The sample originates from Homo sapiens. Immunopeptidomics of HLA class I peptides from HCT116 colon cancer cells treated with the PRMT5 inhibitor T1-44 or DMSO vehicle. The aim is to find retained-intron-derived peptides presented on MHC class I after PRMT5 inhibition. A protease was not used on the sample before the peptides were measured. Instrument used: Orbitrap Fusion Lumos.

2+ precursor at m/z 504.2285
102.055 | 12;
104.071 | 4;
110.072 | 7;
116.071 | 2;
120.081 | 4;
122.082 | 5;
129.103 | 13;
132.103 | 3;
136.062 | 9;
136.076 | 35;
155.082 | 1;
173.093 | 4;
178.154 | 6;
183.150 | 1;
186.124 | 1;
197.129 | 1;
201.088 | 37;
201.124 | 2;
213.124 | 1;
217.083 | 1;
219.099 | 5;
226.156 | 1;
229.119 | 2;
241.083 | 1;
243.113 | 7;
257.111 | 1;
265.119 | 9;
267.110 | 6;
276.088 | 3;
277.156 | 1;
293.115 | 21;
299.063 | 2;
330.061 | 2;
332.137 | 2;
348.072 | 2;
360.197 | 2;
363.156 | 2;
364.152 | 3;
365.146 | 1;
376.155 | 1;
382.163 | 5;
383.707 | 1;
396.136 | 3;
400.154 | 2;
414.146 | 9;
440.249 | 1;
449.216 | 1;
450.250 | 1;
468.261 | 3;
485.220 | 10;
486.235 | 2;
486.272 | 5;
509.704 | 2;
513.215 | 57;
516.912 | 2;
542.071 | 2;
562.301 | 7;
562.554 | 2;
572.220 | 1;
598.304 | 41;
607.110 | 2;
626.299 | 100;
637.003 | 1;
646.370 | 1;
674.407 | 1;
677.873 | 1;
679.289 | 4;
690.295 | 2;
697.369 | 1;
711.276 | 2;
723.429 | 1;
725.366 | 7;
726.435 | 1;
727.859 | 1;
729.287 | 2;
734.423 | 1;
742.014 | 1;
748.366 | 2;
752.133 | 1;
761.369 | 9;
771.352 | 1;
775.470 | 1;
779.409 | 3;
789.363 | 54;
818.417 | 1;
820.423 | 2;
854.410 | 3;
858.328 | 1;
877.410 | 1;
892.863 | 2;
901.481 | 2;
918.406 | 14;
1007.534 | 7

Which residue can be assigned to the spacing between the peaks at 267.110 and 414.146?
Observed difference: 147.036. Matching residue: methionine (M) with oxidation. Residue mass: 147.035.

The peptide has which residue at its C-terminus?
Alanine, written A.

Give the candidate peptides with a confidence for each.
HEM[+15.9949]VIYEA
How sure: 99%

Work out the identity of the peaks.
102.055 [Imm-E], 110.072 [Imm-H], 136.076 [Imm-Y], 201.088 [y2-H2O], 219.099 [y2], 257.111 [b4^2], 265.119 [internal YE-CO], 267.110 [b2], 277.156 [internal IY], 293.115 [internal YE], 360.197 [internal M[+15.9949]VI], 364.152 [y3-H2O], 376.155 [internal EM[+15.9949]V], 382.163 [y3], 396.136 [b3-H2O], 414.146 [b3], 449.216 [b4-CH4SO], 485.220 [a4], 513.215 [b4], 562.301 [b5-CH4SO], 598.304 [a5], 626.299 [b5], 725.366 [b6-CH4SO], 761.369 [a6], 771.352 [b6-H2O], 789.363 [b6], 854.410 [b7-CH4SO], 918.406 [b7]

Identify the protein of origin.
Coatomer subunit gamma-2 (COPG2, Q9UBF2), residues 263 to 270.

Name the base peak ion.
The ion at m/z 626.299 is b5, corresponding to the first 5 residues (HEMVI), charge 1+.

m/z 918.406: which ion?
At m/z 918.406 the ion is b7, which denotes the first 7 residues (HEMVIYE), charge 1+.